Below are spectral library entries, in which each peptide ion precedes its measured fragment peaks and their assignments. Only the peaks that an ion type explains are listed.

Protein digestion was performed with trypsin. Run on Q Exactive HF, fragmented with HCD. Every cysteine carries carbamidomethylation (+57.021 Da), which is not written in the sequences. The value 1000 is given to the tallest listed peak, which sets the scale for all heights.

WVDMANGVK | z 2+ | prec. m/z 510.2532
129.102,365 = y1-H2O
130.086,190 = y1-NH3
147.113,373 = y1
159.092,1000 = imm. W
246.182,82 = y2
258.160,740 = a2
286.156,59 = b2
303.203,359 = y3
400.221,47 = y4-NH3
471.258,38 = y5-NH3
488.286,42 = y5
717.325,70 = y7-NH3
734.351,82 = y7
833.420,37 = y8
Posterior probability: 99%

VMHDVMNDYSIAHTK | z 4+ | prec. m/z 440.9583
129.102,476 = y1-H2O
130.086,235 = y1-NH3
136.076,1000 = imm. Y
147.113,474 = y1
231.114,61 = b2
322.188,41 = int. IAH
456.258,64 = y4
483.202,93 = b4
569.345,41 = y5
582.271,61 = b5
656.375,66 = y6
Posterior probability: 99%